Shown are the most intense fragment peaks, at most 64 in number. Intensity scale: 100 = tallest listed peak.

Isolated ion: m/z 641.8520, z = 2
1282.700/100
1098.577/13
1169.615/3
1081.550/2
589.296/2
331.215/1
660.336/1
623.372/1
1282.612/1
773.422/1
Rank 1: LAPEVIAEERR
ID confidence: very strong
Other contenders: none close
Mods: none; Elemental formula: C55H95N17O18; Monoisotopic mass: 1281.7041 Da; Matched intensity: 99%; Cleavages seen: 6 of 10; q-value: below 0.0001; Neutral mass: 1281.689 Da
Peak annotations: y2 +RR 331.215, y4 +EE 589.296, y5 +A 660.336, y6 +I 773.422, y9 +PEV 1098.577, y10 +A 1169.615, b6 623.372, y9-NH3 1081.550, parent 1282.700

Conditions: Proteolysis was carried out with trypsin.